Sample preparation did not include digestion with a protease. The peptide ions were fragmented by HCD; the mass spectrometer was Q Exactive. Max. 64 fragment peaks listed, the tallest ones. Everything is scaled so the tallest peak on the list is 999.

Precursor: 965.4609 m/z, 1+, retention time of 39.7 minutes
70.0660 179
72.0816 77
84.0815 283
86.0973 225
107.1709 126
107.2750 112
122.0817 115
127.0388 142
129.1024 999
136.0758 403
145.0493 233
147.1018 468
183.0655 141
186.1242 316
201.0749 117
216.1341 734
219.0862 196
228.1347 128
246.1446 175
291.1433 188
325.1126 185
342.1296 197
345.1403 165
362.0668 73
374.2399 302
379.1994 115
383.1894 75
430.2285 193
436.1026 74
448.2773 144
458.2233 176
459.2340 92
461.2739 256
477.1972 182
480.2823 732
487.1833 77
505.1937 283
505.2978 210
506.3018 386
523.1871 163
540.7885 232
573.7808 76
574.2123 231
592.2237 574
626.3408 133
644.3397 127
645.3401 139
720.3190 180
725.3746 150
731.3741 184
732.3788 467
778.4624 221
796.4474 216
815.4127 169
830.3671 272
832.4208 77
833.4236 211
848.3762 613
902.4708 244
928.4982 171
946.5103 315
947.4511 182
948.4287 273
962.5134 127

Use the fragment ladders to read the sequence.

The precursor's neutral mass is 964.454 Da, given m/z 965.4609 and charge 1+.

y ions: C-terminus first, starting mass water plus a proton (19.018):
y2 246.1446: +227.1268 = tentatively A + R, or L/I + N, or Q + V, order unknown
y3 374.2399: +128.0953 = K
y4 461.2739: +87.0340 = S
From the last y ion to the intact peptide (MH+): 504.19 = a gap of unknown composition

b series, N-terminal residue first, counted from a proton (1.007):
b ion 342.1296: +341.1223 = a gap of unknown composition
b ion 505.1937: +163.0641 = Y
b ion 592.2237: +87.0300 = S
b ion 720.3190: +128.0953 = K
b ion 848.3762: +128.0572 = Q
What remains between the final b ion and the whole peptide (MH+, less water)? 99.07 = V

So far the sequence reads {341.1223}YSKQV, with masses in place of the unread parts.

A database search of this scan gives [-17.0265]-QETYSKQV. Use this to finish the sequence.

341.1223 Da is [-17.0265]-QET, whose residues add up to 341.122.
Calculated mass 964.450 Da; observed 964.454 Da.

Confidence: 99%
Fragment assignments: 246.1446 = y(2)+ | 374.2399 = y(3)+ | 461.2739 = y(4)+ | 342.1296 = b(3)+ | 505.1937 = b(4)+ | 592.2237 = b(5)+ | 720.3190 = b(6)+ | 848.3762 = b(7)+ | 228.1347 = y(2)-H2O+ | 487.1833 = b(4)-H2O+ | 574.2123 = b(5)-H2O+ | 830.3671 = b(7)-H2O+ | 477.1972 = a(4)+ | 947.4511 = precursor-H2O+ | 948.4287 = precursor-NH3+ | 379.1994 = YSK internal | 72.0816 = imm. V | 84.0815 = imm. K-NH3 | 136.0758 = imm. Y